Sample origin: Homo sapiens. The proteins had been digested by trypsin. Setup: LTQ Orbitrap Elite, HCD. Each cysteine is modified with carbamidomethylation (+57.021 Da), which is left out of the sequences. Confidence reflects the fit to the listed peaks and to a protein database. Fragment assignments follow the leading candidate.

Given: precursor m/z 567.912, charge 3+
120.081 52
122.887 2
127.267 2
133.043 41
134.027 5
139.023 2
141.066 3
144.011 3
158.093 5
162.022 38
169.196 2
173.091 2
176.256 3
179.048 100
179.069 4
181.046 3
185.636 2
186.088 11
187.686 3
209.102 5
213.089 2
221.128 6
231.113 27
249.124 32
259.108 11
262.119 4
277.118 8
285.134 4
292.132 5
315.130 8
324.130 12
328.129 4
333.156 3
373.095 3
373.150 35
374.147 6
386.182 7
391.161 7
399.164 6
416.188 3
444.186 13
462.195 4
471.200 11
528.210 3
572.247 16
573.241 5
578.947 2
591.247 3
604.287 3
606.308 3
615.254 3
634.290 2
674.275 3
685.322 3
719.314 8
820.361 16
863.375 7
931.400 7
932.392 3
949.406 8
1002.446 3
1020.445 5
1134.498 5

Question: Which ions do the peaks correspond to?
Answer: 179.048 -> y1, 292.132 -> y2, 615.254 -> y5, 863.375 -> y7, 277.118 -> b2, 391.161 -> b3, 462.195 -> b4, 591.247 -> b5, 259.108 -> b2-H2O, 373.150 -> b3-H2O, 444.186 -> b4-H2O, 674.275 -> b6-H2O, 249.124 -> a2, 158.093 -> int. NA-CO, 186.088 -> int. NA, 209.102 -> int. HA, 262.119 -> int. FN, 285.134 -> int. FH, 315.130 -> int. NAE, 324.130 -> int. HAD, 333.156 -> int. FNA, 386.182 -> int. TFH, 471.200 -> int. FHAD, 120.081 -> imm F, 133.043 -> imm C(cam)

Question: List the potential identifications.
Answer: EFNAETFTFHADIC
Probability: 99%

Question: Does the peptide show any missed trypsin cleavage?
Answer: Zero missed sites.

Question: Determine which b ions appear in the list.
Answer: b2, b3, b4 and b5.

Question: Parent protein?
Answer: Albumin (ALB, P02768), residues 525 to 538.

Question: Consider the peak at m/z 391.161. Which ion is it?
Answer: m/z 391.161 is due to b3, that is, the first 3 residues (EFN), charge 1+.